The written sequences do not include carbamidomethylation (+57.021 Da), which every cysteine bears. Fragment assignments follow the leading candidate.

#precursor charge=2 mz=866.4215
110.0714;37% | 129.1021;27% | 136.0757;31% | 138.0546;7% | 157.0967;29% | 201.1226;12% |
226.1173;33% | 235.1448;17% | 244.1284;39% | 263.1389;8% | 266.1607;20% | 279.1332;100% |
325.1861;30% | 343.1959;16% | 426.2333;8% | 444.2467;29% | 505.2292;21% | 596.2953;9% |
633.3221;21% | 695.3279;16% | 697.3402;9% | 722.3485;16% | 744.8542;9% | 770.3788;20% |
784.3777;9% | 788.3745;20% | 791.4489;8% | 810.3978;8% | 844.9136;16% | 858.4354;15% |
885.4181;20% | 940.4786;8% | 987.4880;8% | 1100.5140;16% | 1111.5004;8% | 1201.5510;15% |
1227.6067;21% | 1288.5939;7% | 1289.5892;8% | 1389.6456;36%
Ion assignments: 279.1332: y2 +PY | 505.2292: y4 +PE | 633.3221: y5 +K | 770.3788: y6 +H | 940.4786: y8 +GL | 1100.5140: y9 +C | 1201.5510: y10 +T | 1288.5939: y11 +S | 1389.6456: y12 +T | 695.3279: y12^2+ | 744.8542: y13^2+ +V | 788.3745: y14^2+ +S | 157.0967: b1 +[Carbamyl]-L | 244.1284: b2 +S | 343.1959: b3 +V | 444.2467: b4 +T | 1227.6067: b11 | 226.1173: b2-H2O | 325.1861: b3-H2O | 426.2333: b4-H2O | 129.1021: a1 | 201.1226: internal VT | 266.1607: internal HK | 110.0714: H immonium | 136.0757: Y immonium | 1289.5892: y11 isotope
Suggested sequence: [Carbamyl]-LSVTSTCGLHKPEPY
Confidence in the match: confident
Modified residues: carbamylation on the N-terminus
Calculated mass: 1730.8298 Da
Mass error: -0.8 ppm
Matched intensity: 80%
Bonds covered: 11 of 14
Protein match: Laminin subunit beta-1 (LAMB1, P07942)
Species: Homo sapiens

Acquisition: Sampled organism(s): Homo sapiens. Recorded for this sample: material: cultured cells; method: SILAC triplex (light, medium, heavy), Q Exactive HCD DDA; mixed cell types: embryonic stem cells, embryonic stem cell-derived MSC, bone marrow-derived MSC; extract: chromatin-bound protein fraction; fraction: 8. Ion dissociation was performed by HCD.